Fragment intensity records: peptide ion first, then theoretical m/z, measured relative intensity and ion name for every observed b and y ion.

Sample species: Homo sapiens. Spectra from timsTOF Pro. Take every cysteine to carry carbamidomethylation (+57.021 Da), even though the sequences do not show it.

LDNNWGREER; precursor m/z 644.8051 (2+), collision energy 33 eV
ion at 343.161, 1000 [b3]
ion at 433.204, 752 [y3]
ion at 646.327, 633 [y5]
ion at 643.283, 495 [b5]
ion at 457.204, 468 [b4]
ion at 304.162, 449 [y2]
ion at 985.449, 110 [b8]
ion at 1114.491, 101 [b9]
ion at 832.406, 92 [y6]
ion at 856.406, 92 [b7]
ion at 1060.492, 92 [y8]

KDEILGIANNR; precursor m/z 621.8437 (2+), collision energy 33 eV
ion at 644.347, 1000 [y6]
ion at 757.432, 745 [y7]
ion at 486.256, 473 [b4]
ion at 474.242, 344 [y4]
ion at 999.558, 180 [y9]
ion at 244.129, 175 [b2]
ion at 599.340, 172 [b5]
ion at 587.326, 167 [y5]
ion at 1068.568, 164 [b10]
ion at 373.172, 145 [b3]
ion at 769.445, 132 [b7]
ion at 1114.585, 132 [y10]
ion at 870.516, 62 [y8]
ion at 403.205, 48 [y3]
ion at 840.483, 30 [b8]
ion at 656.361, 27 [b6]

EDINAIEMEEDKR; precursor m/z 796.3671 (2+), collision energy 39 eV
ion at 245.077, 1000 [b2]
ion at 418.241, 918 [y3]
ion at 303.214, 905 [y2]
ion at 936.409, 694 [y7]
ion at 543.241, 687 [b5]
ion at 1049.493, 599 [y8]
ion at 547.283, 551 [y4]
ion at 676.326, 517 [y5]
ion at 358.161, 476 [b3]
ion at 1120.530, 435 [y9]
ion at 472.204, 428 [b4]
ion at 807.367, 381 [y6]
ion at 656.325, 354 [b6]
ion at 785.368, 333 [b7]
ion at 1045.451, 306 [b9]
ion at 1234.573, 238 [y10]